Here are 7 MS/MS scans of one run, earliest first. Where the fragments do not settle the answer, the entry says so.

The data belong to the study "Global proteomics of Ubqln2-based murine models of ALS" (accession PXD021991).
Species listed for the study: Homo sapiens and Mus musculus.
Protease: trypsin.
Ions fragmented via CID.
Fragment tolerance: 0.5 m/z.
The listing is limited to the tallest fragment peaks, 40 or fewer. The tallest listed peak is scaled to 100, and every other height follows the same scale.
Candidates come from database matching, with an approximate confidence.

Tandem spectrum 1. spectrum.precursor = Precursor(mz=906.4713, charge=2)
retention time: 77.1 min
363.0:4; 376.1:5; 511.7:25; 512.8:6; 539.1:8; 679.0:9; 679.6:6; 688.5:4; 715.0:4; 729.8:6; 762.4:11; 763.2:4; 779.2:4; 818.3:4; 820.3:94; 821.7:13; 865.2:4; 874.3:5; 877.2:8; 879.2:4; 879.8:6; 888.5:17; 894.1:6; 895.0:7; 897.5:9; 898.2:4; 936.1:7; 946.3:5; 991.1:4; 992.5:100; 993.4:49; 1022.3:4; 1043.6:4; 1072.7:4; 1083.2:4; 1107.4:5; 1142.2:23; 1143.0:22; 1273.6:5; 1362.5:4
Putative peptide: none found

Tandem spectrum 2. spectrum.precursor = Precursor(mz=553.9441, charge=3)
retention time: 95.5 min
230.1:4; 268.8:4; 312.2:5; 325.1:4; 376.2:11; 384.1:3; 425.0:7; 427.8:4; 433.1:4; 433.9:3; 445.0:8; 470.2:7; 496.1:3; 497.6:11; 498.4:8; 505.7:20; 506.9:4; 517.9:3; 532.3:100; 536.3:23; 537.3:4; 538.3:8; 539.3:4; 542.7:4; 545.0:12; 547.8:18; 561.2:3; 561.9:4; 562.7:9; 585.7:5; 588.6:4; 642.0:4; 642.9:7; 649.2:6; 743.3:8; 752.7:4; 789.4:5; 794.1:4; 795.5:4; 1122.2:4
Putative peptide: [+229.1629]-M[+15.9949]C[+57.0215]C[+57.0215]ELALC[+57.0215]K[+229.1629] with an M+1 precursor
Certainty: 99%
Other possibilities: none close
Theoretical neutral mass: 1657.8066 Da
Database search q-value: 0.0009
Peak labels: 376.2: y1 | 536.3: y2 | 268.8: y2 2+ | 649.2: y3 | 561.9: y7 2+ | 642.0: y8 2+ | 470.2: b5 2+ | 505.7: b6 2+ | 562.7: b7 2+ | 547.8: prec-H2O 3+

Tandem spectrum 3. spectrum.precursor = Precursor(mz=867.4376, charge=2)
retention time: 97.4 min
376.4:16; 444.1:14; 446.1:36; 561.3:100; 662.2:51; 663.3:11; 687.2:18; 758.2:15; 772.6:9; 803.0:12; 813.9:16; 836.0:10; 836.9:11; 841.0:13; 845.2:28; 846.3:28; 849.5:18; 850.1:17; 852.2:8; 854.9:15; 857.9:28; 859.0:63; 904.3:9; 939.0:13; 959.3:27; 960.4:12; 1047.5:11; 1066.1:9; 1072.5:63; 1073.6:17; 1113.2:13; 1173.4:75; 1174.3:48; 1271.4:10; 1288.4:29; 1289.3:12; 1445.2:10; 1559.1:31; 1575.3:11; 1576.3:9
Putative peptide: [+229.1629]-TDN[+0.9840]GNNLLPFQDR
Certainty: 98%
Other possibilities: none close
Theoretical neutral mass: 1732.8583 Da
Peak labels: 662.2: y5 | 1173.4: y10 | 1288.4: y11 | 446.1: b2 | 561.3: b3 | 846.3: b6 | 959.3: b7 | 1072.5: b8 | 758.2: y6-NH3 | 1271.4: y11-NH3 | 663.3: y5 M+1 | 960.4: b7 M+1 | 1073.6: b8 M+1 | 1174.3: y10 M+1 | 1289.3: y11 M+1

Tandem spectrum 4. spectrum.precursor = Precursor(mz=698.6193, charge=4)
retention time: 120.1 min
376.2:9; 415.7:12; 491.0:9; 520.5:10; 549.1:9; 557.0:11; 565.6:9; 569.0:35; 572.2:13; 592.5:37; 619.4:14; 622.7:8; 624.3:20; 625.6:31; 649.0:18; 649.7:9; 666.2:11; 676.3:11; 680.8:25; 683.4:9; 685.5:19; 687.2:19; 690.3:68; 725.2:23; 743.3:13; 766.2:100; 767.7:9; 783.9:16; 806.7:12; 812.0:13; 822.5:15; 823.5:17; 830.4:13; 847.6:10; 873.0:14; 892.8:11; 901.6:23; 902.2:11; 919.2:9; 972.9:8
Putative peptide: not identified

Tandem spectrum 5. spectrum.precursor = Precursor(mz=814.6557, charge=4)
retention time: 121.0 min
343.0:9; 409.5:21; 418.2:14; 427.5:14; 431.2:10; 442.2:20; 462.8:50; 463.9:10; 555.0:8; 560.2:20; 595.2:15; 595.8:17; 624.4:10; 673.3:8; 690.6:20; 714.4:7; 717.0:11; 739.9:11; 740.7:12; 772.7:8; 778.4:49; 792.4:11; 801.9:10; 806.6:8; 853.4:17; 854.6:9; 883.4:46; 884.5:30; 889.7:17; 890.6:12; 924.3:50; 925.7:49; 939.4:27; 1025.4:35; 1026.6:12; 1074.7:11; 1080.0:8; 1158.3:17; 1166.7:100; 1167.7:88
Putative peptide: [+229.1629]-LPPSTQAPSVN[+0.9840]GVC[+57.0215]TDTDSSQPLLEQQR
Certainty: 80%
Other possibilities: none close
Peak labels: 431.2: y3 | 560.2: y4 | 673.3: y5 | 883.4: y7 | 442.2: y7 2+ | 889.7: y15 2+ | 939.4: y16 2+ | 1025.4: y18 2+ | 1074.7: y19 2+ | 1166.7: y21 2+ | 624.4: b4 | 853.4: b6 | 924.3: b7 | 462.8: b7 2+ | 1080.0: b19 2+ | 884.5: y7 M+1

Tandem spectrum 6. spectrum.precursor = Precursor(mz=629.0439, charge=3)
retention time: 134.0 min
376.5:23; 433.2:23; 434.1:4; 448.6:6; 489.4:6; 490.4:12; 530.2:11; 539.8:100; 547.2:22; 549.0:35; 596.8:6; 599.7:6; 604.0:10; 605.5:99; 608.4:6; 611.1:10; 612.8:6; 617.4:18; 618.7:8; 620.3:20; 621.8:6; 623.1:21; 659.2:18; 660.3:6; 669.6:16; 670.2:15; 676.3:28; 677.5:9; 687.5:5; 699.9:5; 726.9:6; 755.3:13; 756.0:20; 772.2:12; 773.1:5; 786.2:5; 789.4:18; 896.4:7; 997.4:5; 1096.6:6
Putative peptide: [+229.1629]-SLPVNGVTVLENGK[+229.1629]
Certainty: 99%
Other possibilities: none close
Theoretical neutral mass: 1884.1086 Da
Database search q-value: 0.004
Peak labels: 433.2: y2 | 547.2: y3 | 676.3: y4 | 789.4: y5 | 896.4: b7 | 997.4: b8 | 1096.6: b9 | 549.0: b9 2+ | 605.5: b10 2+ | 670.2: b11 2+ | 726.9: b12 2+ | 755.3: b13 2+ | 530.2: y3-NH3 | 659.2: y4-NH3 | 608.4: b4-H2O | 490.4: b8-H2O 2+ | 539.8: b9-H2O 2+ | 623.1: prec-H2O 3+ | 434.1: y2 M+1 | 660.3: y4-NH3 M+1

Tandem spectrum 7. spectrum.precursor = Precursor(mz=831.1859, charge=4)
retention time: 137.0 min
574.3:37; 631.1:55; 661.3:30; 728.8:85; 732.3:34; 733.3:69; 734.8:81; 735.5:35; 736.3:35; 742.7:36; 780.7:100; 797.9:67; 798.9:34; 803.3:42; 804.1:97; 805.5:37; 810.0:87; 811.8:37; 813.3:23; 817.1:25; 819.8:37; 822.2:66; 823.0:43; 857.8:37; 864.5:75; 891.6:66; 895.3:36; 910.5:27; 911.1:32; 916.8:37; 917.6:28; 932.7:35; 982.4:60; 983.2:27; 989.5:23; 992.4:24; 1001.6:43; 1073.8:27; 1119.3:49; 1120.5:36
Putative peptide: [+229.1629]-NYVVVLSDGPALHPAHTPQ[+0.9840]ISYTGPSASGR
Certainty: 55%
Other possibilities: [+229.1629]-NYVVVLSDGPALHPAHTPQISYTGPSASGR with an M+1 precursor 25%
Peak labels (top candidate): 574.3: y6 | 631.1: y7 | 732.3: y8 | 895.3: y9 | 982.4: y10 | 864.5: y17 2+ | 989.5: y19 2+ | 1073.8: y21 2+ | 1119.3: b8 | 797.9: b13 2+ | 780.7: y15 2+ or b20 3+ | 992.4: b17-NH3 2+ or b17-H2O 2+ | 983.2: y10 M+1 | 1120.5: b8 M+1